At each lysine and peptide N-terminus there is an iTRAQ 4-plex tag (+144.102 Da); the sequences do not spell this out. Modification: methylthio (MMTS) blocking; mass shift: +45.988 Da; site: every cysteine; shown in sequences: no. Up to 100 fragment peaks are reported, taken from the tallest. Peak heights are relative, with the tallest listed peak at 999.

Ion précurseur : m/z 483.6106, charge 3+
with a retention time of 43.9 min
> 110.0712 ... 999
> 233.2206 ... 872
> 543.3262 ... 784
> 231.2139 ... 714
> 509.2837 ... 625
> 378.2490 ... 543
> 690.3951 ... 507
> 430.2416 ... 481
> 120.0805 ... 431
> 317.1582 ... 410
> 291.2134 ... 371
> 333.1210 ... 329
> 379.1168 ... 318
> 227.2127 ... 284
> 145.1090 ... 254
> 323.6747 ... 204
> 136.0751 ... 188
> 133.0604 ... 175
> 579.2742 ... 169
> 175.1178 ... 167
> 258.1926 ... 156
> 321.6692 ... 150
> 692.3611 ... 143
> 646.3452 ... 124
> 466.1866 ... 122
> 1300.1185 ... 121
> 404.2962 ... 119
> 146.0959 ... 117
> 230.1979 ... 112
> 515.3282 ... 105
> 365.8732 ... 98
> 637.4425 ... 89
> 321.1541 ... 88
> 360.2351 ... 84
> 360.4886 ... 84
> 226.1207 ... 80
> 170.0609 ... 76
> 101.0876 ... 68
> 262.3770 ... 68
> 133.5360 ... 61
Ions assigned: immonium H = 110.0712, immonium F = 120.0805, intact tag = 145.1090, y1 = 291.2134, b2 = 317.1582, y4(2+) = 323.6747, y2-H2O = 360.2351, y2 = 378.2490, b3 = 430.2416, y3 = 509.2837, a4 = 515.3282, b4 = 543.3262, y4 = 646.3452, b5 = 690.3951
Proposed sequence: GDILFLHMSK (0.99)
Elemental formula: C61[13C]6H109N15[15N]2O16S | Calculated mass: 1447.8101 Da | Error: -0.1 ppm | Share of listed intensity explained: 54% | Bond coverage: 8 of 9 | Observed mass: 1447.810 Da

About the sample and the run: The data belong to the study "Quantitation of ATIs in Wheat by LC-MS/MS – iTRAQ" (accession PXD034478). Species in the dataset: Triticum aestivum and Triticum turgidum subsp. durum. Recorded for this sample: material: wholemeal flour (grain); extract: total extractable protein (50% 1-propanol, Tris-HCl, DTT), tryptic peptides; itraq mix: control cultivar (114, 116) and ATI-silenced line (115, 117). Protease used: trypsin. Instrument: Q Exactive HF.